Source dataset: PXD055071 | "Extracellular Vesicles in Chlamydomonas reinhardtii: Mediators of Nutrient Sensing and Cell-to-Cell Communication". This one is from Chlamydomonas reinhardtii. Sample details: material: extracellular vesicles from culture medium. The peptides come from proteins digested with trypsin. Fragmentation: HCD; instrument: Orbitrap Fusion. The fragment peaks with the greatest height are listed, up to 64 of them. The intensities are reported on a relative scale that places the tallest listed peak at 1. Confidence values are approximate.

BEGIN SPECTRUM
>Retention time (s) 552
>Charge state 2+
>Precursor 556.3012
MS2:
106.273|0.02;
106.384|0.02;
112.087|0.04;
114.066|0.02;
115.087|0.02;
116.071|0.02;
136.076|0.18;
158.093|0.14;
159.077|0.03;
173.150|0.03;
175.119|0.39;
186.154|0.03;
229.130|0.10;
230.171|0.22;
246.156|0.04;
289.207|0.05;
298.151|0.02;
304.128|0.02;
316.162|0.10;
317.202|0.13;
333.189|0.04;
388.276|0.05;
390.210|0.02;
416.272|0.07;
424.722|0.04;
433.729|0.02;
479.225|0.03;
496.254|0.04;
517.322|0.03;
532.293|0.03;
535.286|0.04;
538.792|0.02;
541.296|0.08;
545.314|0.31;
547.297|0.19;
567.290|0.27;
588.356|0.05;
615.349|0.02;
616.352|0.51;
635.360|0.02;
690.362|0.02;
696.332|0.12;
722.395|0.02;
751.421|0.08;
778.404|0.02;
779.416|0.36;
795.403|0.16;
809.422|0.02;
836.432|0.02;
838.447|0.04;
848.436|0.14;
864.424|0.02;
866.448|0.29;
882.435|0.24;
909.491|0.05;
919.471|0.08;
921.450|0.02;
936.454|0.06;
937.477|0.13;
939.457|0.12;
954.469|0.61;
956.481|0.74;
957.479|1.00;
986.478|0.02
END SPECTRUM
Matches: {"[+229.1629]-SVEAYSAR": "99%"}
Elemental formula: C45[13C]4H79N12[15N]O16 | Monoisotopic mass: 1110.5872 Da | Mass error: +0.6 ppm | Explained intensity: 56% | Bond coverage: 7 of 7 | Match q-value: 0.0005 | Source protein: Ion transport domain-containing protein (CHLRE_09g390578v5, A0A2K3DE40) | Protein's organism: Chlamydomonas reinhardtii | Neutral mass: 1110.588 Da
Fragment ions: {"Imm-R-NH3": 112.087, "Imm-Y": 136.076, "y1-NH3": 158.093, "internal SA": 159.077, "y1": 175.119, "y2-NH3": 229.130, "tag ion": 230.171, "y2": 246.156, "a1": 289.207, "y3-NH3": 316.162, "b1": 317.202, "y3": 333.189, "a2": 388.276, "b2": 416.272, "y4-NH3": 479.225, "y4": 496.254, "a3": 517.322, "b3": 545.314, "parent-H2O^2+": 547.297, "y5": 567.290, "a4": 588.356, "b4": 616.352, "y6": 696.332, "a5": 751.421, "b5": 779.416, "y7": 795.403, "a6": 838.447, "b6-H2O": 848.436, "b6": 866.448, "a7": 909.491, "b7-H2O": 919.471, "b7": 937.477}